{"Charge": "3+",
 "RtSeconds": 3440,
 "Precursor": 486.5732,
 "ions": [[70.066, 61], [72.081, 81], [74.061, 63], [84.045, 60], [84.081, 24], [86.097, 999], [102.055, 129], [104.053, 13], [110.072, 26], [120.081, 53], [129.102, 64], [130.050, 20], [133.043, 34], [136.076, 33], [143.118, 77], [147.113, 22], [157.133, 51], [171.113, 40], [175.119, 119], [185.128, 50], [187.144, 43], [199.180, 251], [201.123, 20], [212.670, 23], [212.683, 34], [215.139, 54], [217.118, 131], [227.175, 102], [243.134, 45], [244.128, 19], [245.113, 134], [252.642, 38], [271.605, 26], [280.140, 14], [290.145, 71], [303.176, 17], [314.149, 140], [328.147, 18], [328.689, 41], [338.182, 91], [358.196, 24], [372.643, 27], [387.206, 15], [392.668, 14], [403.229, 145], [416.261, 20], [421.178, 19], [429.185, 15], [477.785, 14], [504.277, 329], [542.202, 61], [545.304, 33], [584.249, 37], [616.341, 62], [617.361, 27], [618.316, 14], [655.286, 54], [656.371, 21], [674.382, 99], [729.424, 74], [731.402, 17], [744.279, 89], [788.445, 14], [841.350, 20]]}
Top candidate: AAHM[Oxidation]DLEGLTLDR
Conf.: confident
PTMs: oxidation on M4 | Molecular formula: C60H100N18O22S | Precursor error: -0.2 ppm | Bond coverage: 9 of 12 | Protein: Argininosuccinate synthase (CNAG_00930, J9VRF4) | Position in protein: 296-308 | Organism: Cryptococcus neoformans
Peak assignments: 175.12 y1 +R, 290.15 y2 +D, 403.23 y3 +L, 504.28 y4 +T, 252.64 y4²⁺, 617.36 y5 +L, 674.38 y6 +G, 280.14 b3 +AAH, 542.20 b5 +M[Oxidation]D, 271.61 b5²⁺, 655.29 b6 +L, 328.15 b6²⁺, 392.67 b7²⁺ +E, 841.35 b8 +G, 421.18 b8²⁺, 244.13 y4-NH3²⁺, 656.37 y6-H2O, 328.69 y6-H2O²⁺, 143.12 GL-CO internal, 171.11 GL internal, 187.14 LT-CO internal, 215.14 LT internal, 243.13 LE internal, 74.06 T immonium, 84.05 E-H2O immonium, 86.10 L/I immonium, 102.06 E immonium, 104.05 M immonium, 110.07 H immonium

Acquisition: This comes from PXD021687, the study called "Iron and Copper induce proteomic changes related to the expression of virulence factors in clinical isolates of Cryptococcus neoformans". Organism of origin: Cryptococcus neoformans VNI. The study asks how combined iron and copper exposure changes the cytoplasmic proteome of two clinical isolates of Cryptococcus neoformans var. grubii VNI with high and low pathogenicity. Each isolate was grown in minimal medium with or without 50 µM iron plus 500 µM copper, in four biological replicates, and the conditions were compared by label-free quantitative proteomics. Sample conditions: strain: clinical isolate 2807 (VNI); material: cytoplasmic protein extract of yeast cells; medium: minimal medium. Digest: trypsin. Acquisition instrument: Q Exactive HF.